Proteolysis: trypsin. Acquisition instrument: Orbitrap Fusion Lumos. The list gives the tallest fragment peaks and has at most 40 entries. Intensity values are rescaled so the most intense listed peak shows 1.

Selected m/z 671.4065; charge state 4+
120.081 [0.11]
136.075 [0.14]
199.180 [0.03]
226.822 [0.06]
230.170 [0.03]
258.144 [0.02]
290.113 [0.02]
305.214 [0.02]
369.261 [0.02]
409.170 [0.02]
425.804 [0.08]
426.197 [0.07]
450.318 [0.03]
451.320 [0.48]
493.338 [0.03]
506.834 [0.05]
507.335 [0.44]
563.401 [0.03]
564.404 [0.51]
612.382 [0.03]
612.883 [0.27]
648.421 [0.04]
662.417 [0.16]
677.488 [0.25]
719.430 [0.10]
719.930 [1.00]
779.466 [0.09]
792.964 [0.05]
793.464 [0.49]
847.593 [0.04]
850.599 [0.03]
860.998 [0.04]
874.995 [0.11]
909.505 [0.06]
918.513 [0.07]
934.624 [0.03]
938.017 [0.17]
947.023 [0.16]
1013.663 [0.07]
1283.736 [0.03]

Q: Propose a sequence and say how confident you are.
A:
#1 (tmtpro)-K(tmtpro)LYPNVDFYSGIILK(tmtpro) [0.99]

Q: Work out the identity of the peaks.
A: 120.08 imm F; 136.08 imm Y; 258.14 internal SGI; 305.21 whole tag; 369.26 b1++; 425.80 b2++; 426.20 internal PNVD; 451.32 y1; 507.34 b3++; 564.40 y2; 612.88 b5++; 662.42 b6++; 677.49 y3; 719.93 b7++; 793.46 b8++; 847.59 y5; 850.60 b2; 875.00 b9++; 909.51 b10-H2O++; 918.51 b10++; 934.62 y6; 938.02 b11-H2O++; 947.02 b11++; 1013.66 b3

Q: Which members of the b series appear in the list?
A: b1, b2, b3, b5, b6, b7, b8, b9, b10 and b11.

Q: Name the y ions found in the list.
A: y1, y2, y3, y5 and y6.

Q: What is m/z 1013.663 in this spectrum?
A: m/z 1013.663 = b3; the first 3 residues (KLY), charge 1+.